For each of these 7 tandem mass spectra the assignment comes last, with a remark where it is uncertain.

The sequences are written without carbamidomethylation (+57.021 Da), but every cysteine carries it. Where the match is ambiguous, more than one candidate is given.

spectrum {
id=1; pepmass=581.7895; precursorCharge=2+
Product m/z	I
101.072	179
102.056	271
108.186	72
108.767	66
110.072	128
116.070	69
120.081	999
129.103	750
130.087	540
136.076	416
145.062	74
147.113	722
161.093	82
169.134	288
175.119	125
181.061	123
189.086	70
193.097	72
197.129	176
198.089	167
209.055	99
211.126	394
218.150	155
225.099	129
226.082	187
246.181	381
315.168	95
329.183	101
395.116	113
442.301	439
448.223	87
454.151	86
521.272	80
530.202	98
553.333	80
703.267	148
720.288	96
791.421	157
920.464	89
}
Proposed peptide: no confident match
Neutral mass: 1161.564 Da

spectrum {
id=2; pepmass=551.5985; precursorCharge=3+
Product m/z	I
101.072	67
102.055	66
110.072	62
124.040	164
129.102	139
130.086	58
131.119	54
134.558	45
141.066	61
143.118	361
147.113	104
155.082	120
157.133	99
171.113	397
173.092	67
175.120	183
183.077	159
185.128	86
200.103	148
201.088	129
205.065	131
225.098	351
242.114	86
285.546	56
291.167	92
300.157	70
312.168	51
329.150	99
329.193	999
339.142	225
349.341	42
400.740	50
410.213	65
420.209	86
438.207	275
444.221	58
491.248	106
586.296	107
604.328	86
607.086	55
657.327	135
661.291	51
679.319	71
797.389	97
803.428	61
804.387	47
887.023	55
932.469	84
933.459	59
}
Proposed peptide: not identified
Neutral mass: 1651.774 Da

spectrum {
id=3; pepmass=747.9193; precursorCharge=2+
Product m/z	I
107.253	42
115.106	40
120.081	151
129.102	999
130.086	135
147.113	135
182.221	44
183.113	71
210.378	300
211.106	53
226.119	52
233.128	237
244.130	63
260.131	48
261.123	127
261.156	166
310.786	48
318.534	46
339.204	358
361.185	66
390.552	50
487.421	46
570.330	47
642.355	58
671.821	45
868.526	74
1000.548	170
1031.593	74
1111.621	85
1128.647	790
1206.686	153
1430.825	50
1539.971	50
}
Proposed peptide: not identified
Neutral mass: 1493.824 Da

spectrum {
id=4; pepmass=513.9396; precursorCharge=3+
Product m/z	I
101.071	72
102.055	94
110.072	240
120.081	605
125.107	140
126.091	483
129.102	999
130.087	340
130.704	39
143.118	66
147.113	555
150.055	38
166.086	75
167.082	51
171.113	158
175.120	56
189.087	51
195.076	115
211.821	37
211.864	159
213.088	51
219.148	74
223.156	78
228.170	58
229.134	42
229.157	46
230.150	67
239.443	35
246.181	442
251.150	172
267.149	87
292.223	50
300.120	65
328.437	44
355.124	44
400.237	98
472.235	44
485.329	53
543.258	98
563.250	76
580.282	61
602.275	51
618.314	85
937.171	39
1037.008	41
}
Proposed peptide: unassigned
Neutral mass: 1538.797 Da

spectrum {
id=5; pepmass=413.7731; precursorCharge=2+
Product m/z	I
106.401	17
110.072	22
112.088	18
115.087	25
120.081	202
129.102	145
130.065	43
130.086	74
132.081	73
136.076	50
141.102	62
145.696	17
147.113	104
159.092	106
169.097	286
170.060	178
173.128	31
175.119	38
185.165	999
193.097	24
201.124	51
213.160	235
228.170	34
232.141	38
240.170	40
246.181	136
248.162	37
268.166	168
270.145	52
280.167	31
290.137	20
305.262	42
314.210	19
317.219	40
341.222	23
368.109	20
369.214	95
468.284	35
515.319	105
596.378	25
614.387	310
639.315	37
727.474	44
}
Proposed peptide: VIVTPAVK
Probability correct: 95%
Mods: none; Calculated mass: 825.5324 Da; Matched intensity: 73%; Source protein: Large ribosomal subunit protein uL3 (rplC, Q0K619); Neutral mass: 825.532 Da
Fragment assignments:
129.102 → y1-H2O
130.086 → y1-NH3
141.102 → internal PA-CO
147.113 → y1
169.097 → internal PA
173.128 → internal VT-CO
185.165 → a2
201.124 → internal VT
213.160 → b2
228.170 → y2-H2O
246.181 → y2
268.166 → internal PAV
270.145 → internal TPA
314.210 → internal IVT
317.219 → y3
369.214 → internal VTPA
515.319 → y5
596.378 → y6-H2O
614.387 → y6
727.474 → y7

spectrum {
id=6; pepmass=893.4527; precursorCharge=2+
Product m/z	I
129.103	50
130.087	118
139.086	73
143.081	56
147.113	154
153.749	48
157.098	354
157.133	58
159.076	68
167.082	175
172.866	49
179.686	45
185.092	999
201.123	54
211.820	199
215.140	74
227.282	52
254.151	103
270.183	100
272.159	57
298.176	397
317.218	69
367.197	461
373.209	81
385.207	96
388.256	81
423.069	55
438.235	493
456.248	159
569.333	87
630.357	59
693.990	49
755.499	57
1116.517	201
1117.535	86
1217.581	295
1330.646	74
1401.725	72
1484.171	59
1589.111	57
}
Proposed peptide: not identified
Neutral mass: 1784.891 Da

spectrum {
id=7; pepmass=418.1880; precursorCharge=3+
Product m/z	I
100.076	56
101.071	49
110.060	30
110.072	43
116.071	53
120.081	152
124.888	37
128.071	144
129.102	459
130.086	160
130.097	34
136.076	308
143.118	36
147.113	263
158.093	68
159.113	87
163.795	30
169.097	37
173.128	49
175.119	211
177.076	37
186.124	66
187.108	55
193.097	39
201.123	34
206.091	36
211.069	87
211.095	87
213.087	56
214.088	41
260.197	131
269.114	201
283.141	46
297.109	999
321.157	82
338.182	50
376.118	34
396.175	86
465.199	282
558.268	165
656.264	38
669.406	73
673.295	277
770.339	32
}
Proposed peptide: none found
Neutral mass: 1251.542 Da

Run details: The sample comes from Cupriavidus necator H16. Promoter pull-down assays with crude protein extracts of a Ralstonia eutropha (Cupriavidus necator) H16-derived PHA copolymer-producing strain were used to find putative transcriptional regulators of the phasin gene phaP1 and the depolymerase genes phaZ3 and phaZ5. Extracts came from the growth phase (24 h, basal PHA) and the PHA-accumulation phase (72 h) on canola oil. For digestion, trypsin was used. Data were collected on Q Exactive HF. Fragment m/z values are singly charged equivalents where a charge could be assigned, and as recorded otherwise.